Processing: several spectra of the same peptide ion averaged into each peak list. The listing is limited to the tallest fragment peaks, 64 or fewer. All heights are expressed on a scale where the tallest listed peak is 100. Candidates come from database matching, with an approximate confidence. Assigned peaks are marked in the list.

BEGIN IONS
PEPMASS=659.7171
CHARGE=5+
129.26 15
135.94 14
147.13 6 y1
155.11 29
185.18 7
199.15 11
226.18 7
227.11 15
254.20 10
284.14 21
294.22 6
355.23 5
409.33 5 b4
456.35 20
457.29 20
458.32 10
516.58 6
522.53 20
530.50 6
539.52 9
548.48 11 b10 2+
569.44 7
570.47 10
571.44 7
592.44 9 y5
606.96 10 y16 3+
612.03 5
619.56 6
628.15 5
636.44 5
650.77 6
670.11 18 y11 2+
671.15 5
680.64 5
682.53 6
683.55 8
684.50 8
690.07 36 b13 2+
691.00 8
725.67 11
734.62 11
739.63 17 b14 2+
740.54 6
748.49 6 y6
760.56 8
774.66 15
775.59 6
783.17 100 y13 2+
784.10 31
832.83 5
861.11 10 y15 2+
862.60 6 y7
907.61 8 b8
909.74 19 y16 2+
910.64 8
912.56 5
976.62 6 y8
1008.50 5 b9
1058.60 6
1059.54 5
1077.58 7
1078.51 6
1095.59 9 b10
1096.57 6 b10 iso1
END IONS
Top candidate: VGHDVDHFTSPEGVPGVPETNFNNRPNSFK
Certainty: secure, 99%
Modifications: none | Molecular formula: C145H212N42O47 | Monoisotopic mass: 3293.5490 Da | Share of listed intensity explained: 39% | Cleavages seen: 14 of 29 | Stretches of unproven order: V1-D4, V5-F8, P11-G13, G16-V17, P18-E19, T20-F22, P26-F29

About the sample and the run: Sample: Zea mays. The technique used to fragment the peptides was HCD. Expect fragment mass errors of up to 0.5 m/z.